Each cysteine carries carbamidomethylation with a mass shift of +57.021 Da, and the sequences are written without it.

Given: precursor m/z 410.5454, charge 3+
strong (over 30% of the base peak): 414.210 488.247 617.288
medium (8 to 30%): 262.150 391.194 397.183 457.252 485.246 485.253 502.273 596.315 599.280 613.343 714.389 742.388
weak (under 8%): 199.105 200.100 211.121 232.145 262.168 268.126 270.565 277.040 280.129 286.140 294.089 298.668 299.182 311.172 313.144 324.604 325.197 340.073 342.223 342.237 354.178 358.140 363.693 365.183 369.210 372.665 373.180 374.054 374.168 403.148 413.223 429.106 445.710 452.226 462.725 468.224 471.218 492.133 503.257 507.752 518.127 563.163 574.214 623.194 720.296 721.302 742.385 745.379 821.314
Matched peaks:
414.210 → b4
488.247 → y4
617.288 → y5
599.280 → y5-H2O
485.246 → b5
262.150 → y2
397.183 → b4-NH3
613.343 → b6
457.252 → a5
391.194 → y3
596.315 → b6-NH3
714.389 → a7
468.224 → b5-NH3
471.218 → y4-NH3
373.180 → y3-H2O
742.385 → b7
374.168 → y3-NH3
299.182 → b3
745.379 → y6
211.121 → b2-NH3
First choice: RAADAKEPESR
Probability: 99%
Modifications: none | Chemical formula: C49H84N18O19 | Precursor error: -1.3 ppm | Matched intensity: 70% | Bond coverage: 7 of 10 | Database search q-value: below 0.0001 | Observed mass: 1228.614 Da | Order taken from the database: R1-A3, S10-R11

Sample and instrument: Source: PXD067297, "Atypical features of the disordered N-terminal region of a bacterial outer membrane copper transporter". The biological source of the sample is Caulobacter vibrioides NA1000. Conditions of this sample: strain: NA1000; medium: PYE. The peptides result from digestion with trypsin. Instrument | timsTOF Pro.